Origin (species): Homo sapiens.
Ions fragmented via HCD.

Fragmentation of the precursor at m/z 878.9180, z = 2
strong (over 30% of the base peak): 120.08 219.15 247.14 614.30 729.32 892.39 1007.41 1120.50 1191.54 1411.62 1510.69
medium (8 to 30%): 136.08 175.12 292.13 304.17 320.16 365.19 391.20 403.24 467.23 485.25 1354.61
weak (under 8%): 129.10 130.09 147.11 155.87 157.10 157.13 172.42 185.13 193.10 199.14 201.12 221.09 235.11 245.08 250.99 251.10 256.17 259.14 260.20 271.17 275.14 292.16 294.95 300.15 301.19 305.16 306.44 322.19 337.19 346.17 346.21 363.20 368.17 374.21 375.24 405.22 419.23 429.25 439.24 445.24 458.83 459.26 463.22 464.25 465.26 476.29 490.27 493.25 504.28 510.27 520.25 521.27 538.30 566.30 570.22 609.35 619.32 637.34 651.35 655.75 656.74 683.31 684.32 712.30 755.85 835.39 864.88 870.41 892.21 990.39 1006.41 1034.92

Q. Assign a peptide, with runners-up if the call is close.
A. FVVGYALDYN[Deamidated]EYFR, probability 0.99

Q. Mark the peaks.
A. b2 = 247.14, a2 = 219.15, y6 = 892.39, y4 = 614.30, y9 = 1191.54, y7 = 1007.41, y8 = 1120.50, y11 = 1411.62, F immonium = 120.08, y5 = 729.32, y12 = 1510.69, Y immonium = 136.08, y3 = 485.25, y10 = 1354.61, internal VGY = 320.16, y1 = 175.12, internal GYA = 292.13, b4 = 403.24, internal VGYA = 391.20, b3 = 346.21, internal GY = 221.09, y2 = 322.19, a4 = 375.24, b6 = 637.34, y5-NH3 = 712.30, internal YA = 235.11, a6 = 609.35, b5 = 566.30, internal VVG = 256.17, internal VG = 157.10, internal GY-CO = 193.10, internal VVGY = 419.23, internal VG-CO = 129.10, p-NH3^2+ = 870.41, y12^2+ = 755.85, y7-NH3 = 990.39, internal GYAL = 405.22, internal YALD = 463.22, internal N[Deamidated]E = 245.08, y2-NH3 = 305.16, internal VV = 199.14, internal ALD = 300.15, internal AL-CO = 157.13, internal AL = 185.13